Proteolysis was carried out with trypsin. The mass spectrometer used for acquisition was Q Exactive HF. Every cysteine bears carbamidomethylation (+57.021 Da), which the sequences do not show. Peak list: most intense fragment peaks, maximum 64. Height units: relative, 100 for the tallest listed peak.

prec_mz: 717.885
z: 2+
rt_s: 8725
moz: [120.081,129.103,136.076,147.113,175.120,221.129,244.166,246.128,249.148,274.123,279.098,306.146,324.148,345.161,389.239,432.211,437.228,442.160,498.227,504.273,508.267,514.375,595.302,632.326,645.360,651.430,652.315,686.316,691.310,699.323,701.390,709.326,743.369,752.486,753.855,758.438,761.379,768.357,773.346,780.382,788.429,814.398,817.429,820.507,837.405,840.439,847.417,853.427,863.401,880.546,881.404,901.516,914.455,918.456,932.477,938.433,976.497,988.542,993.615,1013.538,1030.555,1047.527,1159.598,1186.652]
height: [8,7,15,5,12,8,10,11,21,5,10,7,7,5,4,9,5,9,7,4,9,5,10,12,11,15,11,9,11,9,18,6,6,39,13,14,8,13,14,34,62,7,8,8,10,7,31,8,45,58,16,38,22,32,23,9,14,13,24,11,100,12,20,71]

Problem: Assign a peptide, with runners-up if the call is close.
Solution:
- TFGVEISGGVLAER, high, 99%

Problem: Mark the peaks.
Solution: 120.081 = imm. F; 175.120 = y1; 221.129 = a2; 306.146 = b3; 701.390 = y7; 788.429 = y8; 901.516 = y9; 1013.538 = y10-NH3; 1030.555 = y10; 1186.652 = y12

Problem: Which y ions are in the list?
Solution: y1, y7, y8, y9, y10 and y12.

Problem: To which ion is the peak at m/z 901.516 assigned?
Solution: The ion y9 gives the peak at m/z 901.516; it corresponds to the last 9 residues (ISGGVLAER), charge 1+.

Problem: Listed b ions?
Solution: b3.

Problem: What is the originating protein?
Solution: Proteasome subunit alpha type (BN1205_037840, B6KT24, Toxoplasma gondii), residues 102 to 115.